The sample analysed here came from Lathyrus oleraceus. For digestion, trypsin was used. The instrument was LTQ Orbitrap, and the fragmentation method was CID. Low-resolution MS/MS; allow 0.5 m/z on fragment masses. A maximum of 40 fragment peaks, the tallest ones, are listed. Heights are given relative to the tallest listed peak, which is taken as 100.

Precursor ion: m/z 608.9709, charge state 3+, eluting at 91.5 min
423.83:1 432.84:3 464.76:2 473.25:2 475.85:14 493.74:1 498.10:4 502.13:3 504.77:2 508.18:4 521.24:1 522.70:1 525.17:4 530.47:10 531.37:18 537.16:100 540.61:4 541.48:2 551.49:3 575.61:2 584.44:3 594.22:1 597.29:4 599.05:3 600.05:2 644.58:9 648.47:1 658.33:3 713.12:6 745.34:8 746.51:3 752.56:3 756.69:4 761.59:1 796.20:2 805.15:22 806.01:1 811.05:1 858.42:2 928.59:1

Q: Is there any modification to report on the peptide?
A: No modifications to list.

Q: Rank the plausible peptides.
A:
- TDPSHWDKISQGGLQR | 99%

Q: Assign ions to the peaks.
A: y5 530.47 | y6 658.33 | y7 745.34 | y10^2 551.49 | y11^2 644.58 | y12^2 713.12 | y13^2 756.69 | y14^2 805.15 | y14^3 537.16 | b10^2 584.44 | y12^3 or b8-17^2 475.85 | y7+i 746.51

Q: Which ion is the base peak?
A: m/z 537.16 = y14^3; the last 14 residues (PSHWDKISQGGLQR), charge 3+.

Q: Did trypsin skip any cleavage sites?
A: The peptide has 1, after K8.

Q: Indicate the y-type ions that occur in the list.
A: y5, y6, y7, y10, y11, y12, y13 and y14.